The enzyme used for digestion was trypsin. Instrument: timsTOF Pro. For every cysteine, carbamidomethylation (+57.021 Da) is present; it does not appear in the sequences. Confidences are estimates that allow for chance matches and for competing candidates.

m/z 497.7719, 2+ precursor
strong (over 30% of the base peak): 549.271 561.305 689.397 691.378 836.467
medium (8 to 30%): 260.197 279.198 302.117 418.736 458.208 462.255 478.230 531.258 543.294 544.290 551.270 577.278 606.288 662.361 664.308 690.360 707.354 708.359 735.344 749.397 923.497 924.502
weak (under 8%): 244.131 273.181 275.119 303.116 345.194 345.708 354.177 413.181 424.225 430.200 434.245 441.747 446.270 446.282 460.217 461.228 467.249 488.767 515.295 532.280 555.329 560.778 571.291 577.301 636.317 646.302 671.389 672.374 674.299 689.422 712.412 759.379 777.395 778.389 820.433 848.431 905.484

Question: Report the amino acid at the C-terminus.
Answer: That is lysine (K).

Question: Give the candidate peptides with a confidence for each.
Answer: ASFKDWLK
Certainty: 0.99

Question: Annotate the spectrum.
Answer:
  244.13 internal KD
  260.20 y2
  418.74 y6++
  434.25 b4
  446.28 y3
  462.26 y7++
  478.23 internal SFKD
  488.77 precursor-H2O++
  531.26 b5-H2O
  543.29 y4-H2O
  549.27 b5
  561.31 y4
  577.28 internal FKDW
  671.39 y5-H2O
  672.37 y5-NH3
  689.40 y5
  707.35 a6
  735.34 b6
  820.43 a7
  836.47 y6
  848.43 b7
  905.48 y7-H2O
  923.50 y7

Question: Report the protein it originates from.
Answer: Translationally-controlled tumor protein homolog (EDS130_LOCUS19169, A0A813Q7N0, Adineta ricciae), residues 88 to 95 (other genes whose proteins hold it: 1).

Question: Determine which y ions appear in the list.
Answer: y2, y3, y4, y5, y6 and y7.

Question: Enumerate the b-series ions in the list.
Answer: b4, b5, b6 and b7.